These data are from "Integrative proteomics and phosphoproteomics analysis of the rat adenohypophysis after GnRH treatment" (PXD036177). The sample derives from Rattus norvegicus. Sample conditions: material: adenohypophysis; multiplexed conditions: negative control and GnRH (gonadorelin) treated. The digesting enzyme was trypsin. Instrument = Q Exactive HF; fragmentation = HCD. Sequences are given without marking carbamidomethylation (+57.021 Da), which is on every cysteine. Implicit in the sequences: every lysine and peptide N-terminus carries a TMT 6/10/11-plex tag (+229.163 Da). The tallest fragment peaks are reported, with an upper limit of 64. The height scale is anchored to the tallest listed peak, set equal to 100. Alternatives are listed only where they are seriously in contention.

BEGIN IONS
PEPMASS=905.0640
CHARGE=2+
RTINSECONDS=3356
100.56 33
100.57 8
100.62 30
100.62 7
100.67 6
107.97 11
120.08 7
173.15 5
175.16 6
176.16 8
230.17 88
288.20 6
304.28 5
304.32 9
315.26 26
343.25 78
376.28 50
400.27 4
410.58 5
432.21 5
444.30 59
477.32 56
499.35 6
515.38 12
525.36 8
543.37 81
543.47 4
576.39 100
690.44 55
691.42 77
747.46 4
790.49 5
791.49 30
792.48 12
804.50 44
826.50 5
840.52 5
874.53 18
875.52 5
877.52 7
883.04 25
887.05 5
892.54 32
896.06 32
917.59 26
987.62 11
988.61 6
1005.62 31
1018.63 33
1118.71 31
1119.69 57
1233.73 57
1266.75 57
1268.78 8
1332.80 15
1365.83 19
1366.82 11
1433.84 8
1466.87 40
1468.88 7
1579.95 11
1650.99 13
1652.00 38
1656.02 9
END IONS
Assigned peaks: 376.28 is y1; 477.32 is y2; 576.39 is y3; 691.42 is y4; 804.50 is y5; 917.59 is y6; 1018.63 is y7; 1119.69 is y8; 1266.75 is y9; 1365.83 is y10; 1466.87 is y11; 343.25 is b1; 444.30 is b2; 543.37 is b3; 690.44 is b4; 791.49 is b5; 892.54 is b6; 1005.62 is b7; 1118.71 is b8; 1233.73 is b9; 1332.80 is b10; 1433.84 is b11; 525.36 is b3-H2O; 874.53 is b6-H2O; 315.26 is a1; 515.38 is a3; 896.06 is p-H2O++; 120.08 is imm F; 230.17 is intact tag
Candidates, best first:
1) LTVFTTLIDVTK: firm
Modified residues: only the fixed ones
Formula: C79[13C]8H147N15[15N]2O23
Mass error: +3.8 ppm
Bonds covered: 11 of 11
From protein: Acid ceramidase (Asah1, Q6P7S1)
Protein's organism: Rattus norvegicus
Neutral mass: 1808.113 Da
Order taken from the database: none